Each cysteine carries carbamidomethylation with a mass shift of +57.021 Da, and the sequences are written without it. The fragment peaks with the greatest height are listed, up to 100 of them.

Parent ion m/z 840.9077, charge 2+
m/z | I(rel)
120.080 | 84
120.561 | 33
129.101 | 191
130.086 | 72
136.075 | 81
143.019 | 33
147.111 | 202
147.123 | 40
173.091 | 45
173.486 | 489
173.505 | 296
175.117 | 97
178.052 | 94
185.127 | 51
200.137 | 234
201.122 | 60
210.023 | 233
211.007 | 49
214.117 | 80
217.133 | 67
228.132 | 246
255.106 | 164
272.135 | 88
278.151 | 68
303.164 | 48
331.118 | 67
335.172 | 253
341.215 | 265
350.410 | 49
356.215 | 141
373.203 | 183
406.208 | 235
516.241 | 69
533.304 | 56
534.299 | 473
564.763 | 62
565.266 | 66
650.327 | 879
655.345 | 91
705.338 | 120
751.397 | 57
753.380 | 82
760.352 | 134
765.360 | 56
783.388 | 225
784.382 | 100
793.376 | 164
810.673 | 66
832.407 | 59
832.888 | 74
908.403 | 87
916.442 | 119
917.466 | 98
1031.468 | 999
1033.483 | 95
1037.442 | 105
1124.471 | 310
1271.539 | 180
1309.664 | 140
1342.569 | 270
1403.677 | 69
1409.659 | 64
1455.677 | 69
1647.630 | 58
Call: DRPPSSIYDPFAGMK, high
Elemental formula: C75H113N19O23S
Calculated monoisotopic mass: 1679.7977 Da
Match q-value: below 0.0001
Observed mass: 1679.801 Da
Residues whose order the peaks leave open: P3-I7
Labelled peaks: 1031.468 -> b9; 650.327 -> y6; 335.172 -> y3; 406.208 -> y4; 783.388 -> y14++; 147.111 -> y1; 129.101 -> y1-H2O; 255.106 -> b2-NH3; 705.338 -> y13++; 916.442 -> b8; 272.135 -> b2; 120.080 -> imm(F); 753.380 -> b7; 136.075 -> imm(Y); 130.086 -> y1-NH3; 516.241 -> b9++; 278.151 -> y2; 565.266 -> b10++ iso1; 1409.659 -> y13; 564.763 -> b10++; 201.122 -> int SI; 765.360 -> y7
Likely interfering peptide: NLIAFSEDGSDPYVR (2+, m/z 841.91): 175.117 -> y1; 228.132 -> b2; 341.215 -> b3; 534.299 -> y4; 793.376 -> y7; 908.403 -> y8; 1037.442 -> y9; 1124.471 -> y10; 1271.539 -> y11

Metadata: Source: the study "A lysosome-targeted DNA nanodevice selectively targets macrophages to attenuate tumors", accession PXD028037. This one is from Mus musculus. The digest was prepared with trypsin. Fragmentation was carried out by HCD, with Orbitrap Fusion Lumos as the instrument.